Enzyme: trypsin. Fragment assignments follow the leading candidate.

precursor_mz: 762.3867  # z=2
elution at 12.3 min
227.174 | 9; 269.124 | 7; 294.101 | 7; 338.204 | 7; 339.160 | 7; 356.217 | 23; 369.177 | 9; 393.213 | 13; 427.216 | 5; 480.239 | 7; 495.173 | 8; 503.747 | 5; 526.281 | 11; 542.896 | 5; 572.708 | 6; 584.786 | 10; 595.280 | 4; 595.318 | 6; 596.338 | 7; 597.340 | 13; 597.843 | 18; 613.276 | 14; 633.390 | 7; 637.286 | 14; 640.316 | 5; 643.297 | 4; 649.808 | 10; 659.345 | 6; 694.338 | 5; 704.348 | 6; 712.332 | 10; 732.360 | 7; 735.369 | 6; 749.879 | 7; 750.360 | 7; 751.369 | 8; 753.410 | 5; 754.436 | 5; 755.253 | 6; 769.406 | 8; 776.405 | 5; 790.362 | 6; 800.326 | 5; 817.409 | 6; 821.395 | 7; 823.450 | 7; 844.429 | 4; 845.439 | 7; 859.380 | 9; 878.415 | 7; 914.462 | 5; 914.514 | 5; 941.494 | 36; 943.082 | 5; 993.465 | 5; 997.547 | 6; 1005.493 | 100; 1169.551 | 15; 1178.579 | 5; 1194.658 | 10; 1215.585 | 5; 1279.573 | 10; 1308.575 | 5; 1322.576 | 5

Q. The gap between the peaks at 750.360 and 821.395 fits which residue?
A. They sit 71.035 apart, and that matches alanine (A) (residue mass 71.037).

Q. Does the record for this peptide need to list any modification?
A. Yes, it carries oxidation on M12.

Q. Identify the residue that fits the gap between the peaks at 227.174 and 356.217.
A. Gap: 129.043 | Match: glutamate (E) | Residue mass: 129.043

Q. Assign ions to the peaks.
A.
393.21	y3
637.29	y5
750.36	y6
821.40	y7
1005.49	y9
584.79	y10++
227.17	b2
356.22	b3
732.36	y6-H2O
941.49	y9-CH4SO
1279.57	y11-H2O
338.20	b3-H2O
613.28	internal PSALED

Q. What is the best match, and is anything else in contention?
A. LIEYPSALEDVM(+15.99)K (almost certain, 99%)